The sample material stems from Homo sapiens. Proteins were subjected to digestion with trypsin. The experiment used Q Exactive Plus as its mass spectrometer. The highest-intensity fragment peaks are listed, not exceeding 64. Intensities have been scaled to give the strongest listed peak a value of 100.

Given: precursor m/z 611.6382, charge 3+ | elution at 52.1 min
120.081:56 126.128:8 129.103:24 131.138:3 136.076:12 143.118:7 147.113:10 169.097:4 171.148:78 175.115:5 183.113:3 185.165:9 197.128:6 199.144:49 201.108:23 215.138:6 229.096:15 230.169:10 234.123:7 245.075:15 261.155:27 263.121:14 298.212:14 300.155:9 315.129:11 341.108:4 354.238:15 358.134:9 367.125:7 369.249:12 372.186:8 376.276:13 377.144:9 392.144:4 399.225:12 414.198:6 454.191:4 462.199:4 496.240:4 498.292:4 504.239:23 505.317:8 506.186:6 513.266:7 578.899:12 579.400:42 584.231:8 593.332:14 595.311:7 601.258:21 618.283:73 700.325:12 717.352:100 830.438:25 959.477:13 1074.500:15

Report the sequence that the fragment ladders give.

Precursor m/z 611.6382 at 3+ works out to 1831.893 Da neutral mass.

In the y series, reading runs from the C-terminus and begins at water plus a proton (19.018):
y1 147.113: +128.095 = K
y2 261.155: +114.042 = N
y4 504.239: +243.084 = a gap consistent with D + Q, or E + N, or G + W
y5 618.283: +114.044 = N
y6 717.352: +99.069 = V
y7 830.438: +113.086 = L/I
y8 959.477: +129.039 = E
y9 1074.500: +115.023 = D
Step from the last y ion to MH+: 758.40 = an unassigned stretch

The b ladder begins at 1.007 (a proton) and is read from the N-terminus:
b2 199.144: +198.137 = a mass that would fit V + V
b3 298.212: +99.068 = V
b4 369.249: +71.037 = A
b5 498.292: +129.043 = E

Across the two ladders, b 498.292 to the complement of y 1074.500: 261.12 = a gap consistent with F + N

Sequence with mass gaps: <198.137>VAE<261.12>DELVN<243.084>NK. Leu and Ile weigh the same, so both are written L.

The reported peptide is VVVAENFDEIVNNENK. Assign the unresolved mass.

The gap of 198.137 is VV, calculated 198.137.
The gap of 261.12 is NF, calculated 261.111.
The gap of 243.084 is NE, calculated 243.086.
Its calculated mass is 1831.895 Da, and the precursor gives 1831.893.

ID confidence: confident
Peak labels:
| m/z | ion |
|---|---|
| 120.081 | immonium F |
| 129.103 | y1-H2O |
| 147.113 | y1 |
| 171.148 | a2 |
| 199.144 | b2 |
| 245.075 | internal DE |
| 261.155 | y2 |
| 298.212 | b3 |
| 300.155 | internal VAE |
| 315.129 | internal AEN |
| 358.134 | internal NNE |
| 369.249 | b4 |
| 372.186 | y3-H2O |
| 377.144 | internal NFD |
| 392.144 | internal FDE |
| 399.225 | internal VVAE |
| 414.198 | internal VAEN |
| 462.199 | internal AENF |
| 498.292 | b5 |
| 504.239 | y4 |
| 506.186 | internal ENFD |
| 595.311 | b6-NH3 |
| 601.258 | y5-NH3 |
| 618.283 | y5 |
| 700.325 | y6-NH3 |
| 717.352 | y6 |
| 830.438 | y7 |
| 959.477 | y8 |
| 1074.500 | y9 |